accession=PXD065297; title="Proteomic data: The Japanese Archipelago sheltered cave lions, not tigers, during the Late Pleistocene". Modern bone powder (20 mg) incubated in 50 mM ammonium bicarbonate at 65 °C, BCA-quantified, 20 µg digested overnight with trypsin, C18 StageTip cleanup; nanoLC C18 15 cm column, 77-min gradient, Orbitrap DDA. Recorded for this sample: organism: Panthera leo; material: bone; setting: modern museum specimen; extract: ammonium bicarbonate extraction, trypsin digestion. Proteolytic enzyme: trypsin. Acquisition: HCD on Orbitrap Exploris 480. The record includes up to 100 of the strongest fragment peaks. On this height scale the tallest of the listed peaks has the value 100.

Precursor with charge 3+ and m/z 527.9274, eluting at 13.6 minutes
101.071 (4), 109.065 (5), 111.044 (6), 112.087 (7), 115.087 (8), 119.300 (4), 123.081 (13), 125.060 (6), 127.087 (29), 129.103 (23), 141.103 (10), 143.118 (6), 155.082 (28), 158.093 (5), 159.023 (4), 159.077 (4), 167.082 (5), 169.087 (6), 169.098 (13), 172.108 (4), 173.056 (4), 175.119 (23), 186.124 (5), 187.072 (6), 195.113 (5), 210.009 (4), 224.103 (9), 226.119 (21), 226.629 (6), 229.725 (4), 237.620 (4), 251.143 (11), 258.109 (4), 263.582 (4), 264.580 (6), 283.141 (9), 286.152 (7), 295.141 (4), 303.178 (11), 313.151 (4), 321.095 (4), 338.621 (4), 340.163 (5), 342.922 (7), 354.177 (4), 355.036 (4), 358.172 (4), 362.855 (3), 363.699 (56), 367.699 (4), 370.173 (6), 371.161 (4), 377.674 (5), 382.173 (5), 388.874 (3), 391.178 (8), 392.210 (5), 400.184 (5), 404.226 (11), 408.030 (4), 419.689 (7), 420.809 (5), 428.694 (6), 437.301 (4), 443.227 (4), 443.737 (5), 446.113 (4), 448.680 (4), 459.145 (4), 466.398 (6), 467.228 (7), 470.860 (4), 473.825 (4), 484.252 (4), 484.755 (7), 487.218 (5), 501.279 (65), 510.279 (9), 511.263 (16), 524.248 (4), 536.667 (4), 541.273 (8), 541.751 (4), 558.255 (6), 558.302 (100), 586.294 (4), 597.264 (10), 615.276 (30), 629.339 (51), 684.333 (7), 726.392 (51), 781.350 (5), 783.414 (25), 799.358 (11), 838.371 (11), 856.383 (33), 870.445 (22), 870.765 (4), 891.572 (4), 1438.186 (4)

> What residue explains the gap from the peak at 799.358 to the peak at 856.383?
Gap of 57.025 observed, consistent with residue mass 57.021 for glycine (G).

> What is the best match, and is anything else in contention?
* GDKGEAGPSGPAGPTGAR, confident

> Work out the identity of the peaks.
112.09 immonium R-NH3
127.09 int GP-CO
141.10 int PA-CO
155.08 int GP
158.09 y1-NH3+
159.08 int TG
169.10 int PA
173.06 b2+
175.12 y1+
186.12 int KG
187.07 int GE
226.12 int AGP
251.14 y5++
258.11 int GEA
283.14 b3-H2O+
286.15 y3-NH3+
303.18 y3+
313.15 int AGPS
340.16 b4-H2O+
358.17 b4+
363.70 y8++
391.18 b9-H2O++
392.21 y9++
400.18 b9++
404.23 y4+
419.69 b10-H2O++
428.69 b10++
467.23 int PSGPAG
484.25 y11++
487.22 b5+
501.28 y5+
541.27 y6-NH3+
558.26 b6+
558.30 y6+
597.26 b7-H2O+
615.28 b7+
629.34 y7+
726.39 y8+
781.35 b9-H2O+
783.41 y9+
799.36 b9+
838.37 b10-H2O+
856.38 b10+
870.45 y10+

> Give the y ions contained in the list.
y1, y3, y4, y5, y6, y7, y8, y9, y10 and y11.

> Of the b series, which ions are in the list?
b2, b4, b5, b6, b7, b9 and b10.

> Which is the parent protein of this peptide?
Collagen type I alpha 1 chain (COL1A1, A0A8C8Y4U8, Panthera leo), residues 776 to 793; it is shared, with other genes numbering 2.